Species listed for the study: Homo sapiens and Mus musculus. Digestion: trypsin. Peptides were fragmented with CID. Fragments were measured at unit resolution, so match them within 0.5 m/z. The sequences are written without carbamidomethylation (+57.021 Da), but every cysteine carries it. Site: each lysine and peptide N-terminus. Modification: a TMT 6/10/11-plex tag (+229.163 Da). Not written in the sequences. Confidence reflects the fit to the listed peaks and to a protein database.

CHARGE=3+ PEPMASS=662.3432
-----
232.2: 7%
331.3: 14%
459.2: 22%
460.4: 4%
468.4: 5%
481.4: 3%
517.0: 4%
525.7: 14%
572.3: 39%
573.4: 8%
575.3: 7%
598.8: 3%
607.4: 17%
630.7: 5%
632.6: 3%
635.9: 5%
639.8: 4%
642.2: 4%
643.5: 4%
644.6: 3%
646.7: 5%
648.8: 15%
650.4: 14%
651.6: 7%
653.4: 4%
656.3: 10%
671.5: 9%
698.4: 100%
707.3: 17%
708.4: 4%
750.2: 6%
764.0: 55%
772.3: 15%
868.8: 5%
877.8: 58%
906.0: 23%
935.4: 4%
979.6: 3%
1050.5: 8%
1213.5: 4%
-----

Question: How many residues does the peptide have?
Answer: Number of residues: 18.

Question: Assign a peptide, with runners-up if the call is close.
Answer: SSGAGSTSDAYTVIQVGR (prob. 99%)

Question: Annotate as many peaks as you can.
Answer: y2 at 232.2; y3 at 331.3; y4 at 459.2; y5 at 572.3; y6 at 671.5; y7 at 772.3; y8 at 935.4; y8(2+) at 468.4; b9 at 979.6; b10 at 1050.5; b10(2+) at 525.7; b11 at 1213.5; b11(2+) at 607.4; b13(2+) at 707.3; b14(2+) at 764.0; b16(2+) at 877.8; b17(2+) at 906.0; y6-18 at 653.4; b9-18(2+) at 481.4; b10-18(2+) at 517.0; b12-18(2+) at 648.8; b13-18(2+) at 698.4; parent-18(3+) at 656.3; y5 iso1 at 573.4